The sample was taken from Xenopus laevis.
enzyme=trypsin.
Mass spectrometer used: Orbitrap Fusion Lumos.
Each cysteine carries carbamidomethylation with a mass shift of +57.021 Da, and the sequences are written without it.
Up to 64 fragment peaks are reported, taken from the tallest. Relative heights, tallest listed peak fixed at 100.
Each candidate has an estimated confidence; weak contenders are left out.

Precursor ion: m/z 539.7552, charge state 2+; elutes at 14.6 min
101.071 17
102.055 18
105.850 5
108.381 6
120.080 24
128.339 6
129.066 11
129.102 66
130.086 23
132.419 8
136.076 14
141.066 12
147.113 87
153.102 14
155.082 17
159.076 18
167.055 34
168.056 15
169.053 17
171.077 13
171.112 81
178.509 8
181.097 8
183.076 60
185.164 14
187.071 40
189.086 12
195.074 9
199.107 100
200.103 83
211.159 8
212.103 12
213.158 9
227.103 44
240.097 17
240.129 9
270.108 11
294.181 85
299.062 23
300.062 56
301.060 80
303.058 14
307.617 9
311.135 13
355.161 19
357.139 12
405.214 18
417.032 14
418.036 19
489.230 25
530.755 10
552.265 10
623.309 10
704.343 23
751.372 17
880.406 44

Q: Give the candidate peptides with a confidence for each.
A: TPEQAEEFK [firm]

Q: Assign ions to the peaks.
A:
Imm-Q	101.071
Imm-E	102.055
Imm-F	120.080
y1-H2O	129.102
y1-NH3	130.086
y1	147.113
a2	171.112
b2-H2O	181.097
b2	199.107
y2	294.181
int. PEQ	355.161
y3-H2O	405.214
y8++	489.230
precursor-H2O++	530.755
y4	552.265
y5	623.309
y6	751.372
y7	880.406

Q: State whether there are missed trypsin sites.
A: No missed sites.

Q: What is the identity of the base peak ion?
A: m/z 199.107 is identified as b2, representing the first 2 residues (TP), charge 1+.

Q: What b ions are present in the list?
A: b2.

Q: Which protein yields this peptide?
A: Nuclear pore complex protein Nup153 (ranbp2.L, A0A8J1MB46), residues 1999 to 2007; it is shared, with other genes numbering 2.